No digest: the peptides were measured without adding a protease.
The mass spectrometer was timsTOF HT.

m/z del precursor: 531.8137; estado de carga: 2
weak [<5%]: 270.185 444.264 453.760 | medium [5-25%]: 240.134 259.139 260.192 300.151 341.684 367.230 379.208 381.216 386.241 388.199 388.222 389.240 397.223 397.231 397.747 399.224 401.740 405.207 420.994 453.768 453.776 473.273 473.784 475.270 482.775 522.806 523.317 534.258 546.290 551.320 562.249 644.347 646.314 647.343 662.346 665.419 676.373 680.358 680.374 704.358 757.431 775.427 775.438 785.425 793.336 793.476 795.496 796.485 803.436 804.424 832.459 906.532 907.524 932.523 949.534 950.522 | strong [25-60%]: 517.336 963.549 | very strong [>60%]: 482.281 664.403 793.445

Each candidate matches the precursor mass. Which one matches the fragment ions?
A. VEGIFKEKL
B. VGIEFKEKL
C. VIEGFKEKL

The peptide is VGIEFKEKL (B). In terms of matched b and y ions, the counts are 9 for A, 14 for B and 9 for C.

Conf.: 99%
Assignments:
- y2, 260.192
- b3, 270.185
- b4-18, 381.216
- KEK internal, 386.241
- y6-18^2, 388.222
- y3, 389.240
- y6^2, 397.223
- b4, 399.224
- y7^2, 453.768
- y8-18^2, 473.273
- y8^2, 482.281
- y4, 517.336
- parent-18^2, 522.806
- EFKE internal, 534.258
- b5, 546.290
- y5, 664.403
- y6-18, 775.438
- b7-18, 785.425
- y6, 793.445
- b7, 803.436
- y7, 906.532
- y8, 963.549